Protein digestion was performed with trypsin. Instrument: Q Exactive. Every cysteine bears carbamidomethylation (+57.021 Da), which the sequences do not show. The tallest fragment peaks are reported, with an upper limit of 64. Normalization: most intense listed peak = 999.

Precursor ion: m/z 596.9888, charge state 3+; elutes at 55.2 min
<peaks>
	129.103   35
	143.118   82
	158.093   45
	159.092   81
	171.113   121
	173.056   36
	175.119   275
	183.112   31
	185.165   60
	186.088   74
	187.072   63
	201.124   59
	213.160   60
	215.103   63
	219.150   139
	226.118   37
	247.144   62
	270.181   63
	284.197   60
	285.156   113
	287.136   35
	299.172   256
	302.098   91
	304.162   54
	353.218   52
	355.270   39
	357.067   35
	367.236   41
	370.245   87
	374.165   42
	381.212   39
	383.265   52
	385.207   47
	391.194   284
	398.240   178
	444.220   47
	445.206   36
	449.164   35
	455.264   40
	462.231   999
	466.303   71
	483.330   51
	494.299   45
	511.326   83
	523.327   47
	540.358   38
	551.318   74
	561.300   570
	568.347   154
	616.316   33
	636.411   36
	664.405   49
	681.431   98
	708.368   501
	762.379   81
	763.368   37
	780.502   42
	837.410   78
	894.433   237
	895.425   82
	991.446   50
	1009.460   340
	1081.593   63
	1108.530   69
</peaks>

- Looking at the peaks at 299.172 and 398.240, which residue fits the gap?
  The residue mass of valine (V) is 99.068, which matches the gap of 99.068.

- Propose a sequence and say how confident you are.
  IGQVIGLVDGEFVASER
Assignment confidence: near certain

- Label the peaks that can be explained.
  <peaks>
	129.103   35 [?]
	143.118   82 [a2]
	158.093   45 [y1-NH3]
	159.092   81 [?]
	171.113   121 [b2]
	173.056   36 [internal-DG]
	175.119   275 [y1]
	183.112   31 [?]
	185.165   60 [internal-VI-CO]
	186.088   74 [internal-GQ]
	187.072   63 [internal-GE]
	201.124   59 [?]
	213.160   60 [internal-VI]
	215.103   63 [internal-VD]
	219.150   139 [internal-FV-CO]
	226.118   37 [?]
	247.144   62 [internal-FV]
	270.181   63 [internal-VIG]
	284.197   60 [internal-IGL]
	285.156   113 [internal-GQV]
	287.136   35 [y2-NH3]
	299.172   256 [b3]
	302.098   91 [internal-DGE]
	304.162   54 [y2]
	353.218   52 [?]
	355.270   39 [?]
	357.067   35 [?]
	367.236   41 [?]
	370.245   87 [a4]
	374.165   42 [y3-NH3]
	381.212   39 [b4-NH3]
	383.265   52 [internal-VIGL]
	385.207   47 [internal-GLVD]
	391.194   284 [y3]
	398.240   178 [b4]
	444.220   47 [y4-H2O]
	445.206   36 [y4-NH3]
	449.164   35 [internal-DGEF]
	455.264   40 [?]
	462.231   999 [y4]
	466.303   71 [?]
	483.330   51 [a5]
	494.299   45 [b5-NH3]
	511.326   83 [b5]
	523.327   47 [?]
	540.358   38 [?]
	551.318   74 [b6-NH3]
	561.300   570 [y5]
	568.347   154 [b6]
	616.316   33 [?]
	636.411   36 [?]
	664.405   49 [b7-NH3]
	681.431   98 [b7]
	708.368   501 [y6]
	762.379   81 [?]
	763.368   37 [?]
	780.502   42 [b8]
	837.410   78 [y7]
	894.433   237 [y8]
	895.425   82 [?]
	991.446   50 [y9-H2O]
	1009.460   340 [y9]
	1081.593   63 [b11]
	1108.530   69 [y10]
</peaks>

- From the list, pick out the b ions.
  b2, b3, b4, b5, b6, b7, b8 and b11.

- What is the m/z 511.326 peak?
  Identity of m/z 511.326: b5 - the first 5 residues (IGQVI), charge 1+.

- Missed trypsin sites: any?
  None present.